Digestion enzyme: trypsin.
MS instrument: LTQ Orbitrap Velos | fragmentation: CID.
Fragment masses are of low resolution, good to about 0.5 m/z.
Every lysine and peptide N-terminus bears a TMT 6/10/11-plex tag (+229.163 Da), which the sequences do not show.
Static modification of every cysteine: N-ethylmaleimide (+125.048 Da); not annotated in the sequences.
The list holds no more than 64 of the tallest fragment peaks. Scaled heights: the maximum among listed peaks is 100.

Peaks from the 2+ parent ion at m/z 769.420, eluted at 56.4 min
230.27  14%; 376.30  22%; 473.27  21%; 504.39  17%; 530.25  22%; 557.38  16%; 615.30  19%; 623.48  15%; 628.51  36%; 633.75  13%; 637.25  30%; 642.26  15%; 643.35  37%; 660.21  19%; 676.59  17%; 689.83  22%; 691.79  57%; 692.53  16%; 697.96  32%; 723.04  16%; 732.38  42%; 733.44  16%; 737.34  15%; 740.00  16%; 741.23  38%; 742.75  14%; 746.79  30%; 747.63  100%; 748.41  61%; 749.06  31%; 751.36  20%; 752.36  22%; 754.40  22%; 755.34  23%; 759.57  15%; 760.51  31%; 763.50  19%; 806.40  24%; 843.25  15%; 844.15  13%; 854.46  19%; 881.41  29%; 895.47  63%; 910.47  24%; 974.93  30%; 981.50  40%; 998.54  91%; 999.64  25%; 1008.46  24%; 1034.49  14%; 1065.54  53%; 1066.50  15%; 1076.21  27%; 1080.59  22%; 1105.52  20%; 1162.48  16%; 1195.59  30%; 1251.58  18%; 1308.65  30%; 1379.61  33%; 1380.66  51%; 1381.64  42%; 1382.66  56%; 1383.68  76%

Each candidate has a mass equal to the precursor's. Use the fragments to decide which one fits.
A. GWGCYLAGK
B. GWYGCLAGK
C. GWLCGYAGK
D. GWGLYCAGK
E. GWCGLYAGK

D fits best. Matched ions (b and y): 10 for A, 8 for B, 8 for C, 14 for D and 8 for E.

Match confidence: 99%
Assigned peaks: y5 (895.47) | y7 (1065.54) | y4 (732.38) | b4 (643.35) | parent-H2O^2 (760.51) | b5 (806.40) | y6 (1008.46) | b3 (530.25) | y1 (376.30) | b2 (473.27) | b7 (1105.52) | y8 (1251.58) | y3 (504.39) | y4 13C (733.44) | b8 (1162.48) | y7 13C (1066.50) | b6 (1034.49)